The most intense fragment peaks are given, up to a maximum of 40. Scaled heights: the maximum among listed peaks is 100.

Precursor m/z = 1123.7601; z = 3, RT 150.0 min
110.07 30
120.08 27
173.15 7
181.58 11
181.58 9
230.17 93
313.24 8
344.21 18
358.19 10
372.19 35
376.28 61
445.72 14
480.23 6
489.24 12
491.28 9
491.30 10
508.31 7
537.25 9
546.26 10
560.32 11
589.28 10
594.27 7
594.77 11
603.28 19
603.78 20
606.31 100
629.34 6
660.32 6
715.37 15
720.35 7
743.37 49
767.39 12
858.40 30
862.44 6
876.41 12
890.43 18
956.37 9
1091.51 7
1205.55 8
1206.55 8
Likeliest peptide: (tmt)-NFDHFSNNLNEFT(ph)DNVS(ph)S(ph)C(cam)S(ph)DK(tmt) (85%)
Modifications: a TMT 6/10/11-plex tag on the N-terminus, phosphorylation on T13, phosphorylation on S17, phosphorylation on S18, carbamidomethylation on C19, phosphorylation on S20 and a TMT 6/10/11-plex tag on K22
Chemical formula: C124[13C]8H199N33[15N]2O58P4S
Calculated mass: 3368.2578 Da
Bond coverage: 10 of 21
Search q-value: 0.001
From protein: Sodium/hydrogen exchanger (PF3D7_1303500, Q8IET0)
Location: 1038-1059
Neutral mass: 3368.258 Da
Order taken from the database: L9-S20
Identified fragments: 110.07 is imm(H), 120.08 is imm(F), 230.17 is whole tag, 344.21 is b(1), 372.19 is b(4)^2, 376.28 is y(1), 445.72 is b(5)^2, 480.23 is b(6)-18^2, 489.24 is b(6)^2, 491.28 is b(2), 491.30 is y(2), 537.25 is b(7)-18^2, 546.26 is b(7)^2, 560.32 is y(3)-98, 589.28 is b(3)-17, 594.27 is b(8)-18^2, 594.77 is b(8)-17^2, 603.28 is b(8)^2, 603.78 is b(8)^2 13C, 606.31 is b(3), 715.37 is a(4), 720.35 is y(4)-98, 743.37 is b(4), 862.44 is a(5), 890.43 is b(5), 1091.51 is b(7), 1205.55 is b(8), 1206.55 is b(8) 13C

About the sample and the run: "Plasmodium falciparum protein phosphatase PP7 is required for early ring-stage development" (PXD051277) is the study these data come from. The sample material stems from Plasmodium falciparum 3D7. The sample: strain: 3D7 DiCre PP7-HA:loxP; material: schizonts (saponin-lysed parasite pellet); medium: RPMI 1640 with Albumax II in human erythrocytes; extract: SMOAC phosphopeptide enrichment, basic reversed-phase fractionation; tmt channels: vehicle (DMSO) vs rapamycin-induced PP7 disruption, 5 each; fraction: fraction 4. Digest: trypsin. Instrument used: Orbitrap Eclipse. Fragmentation used: HCD.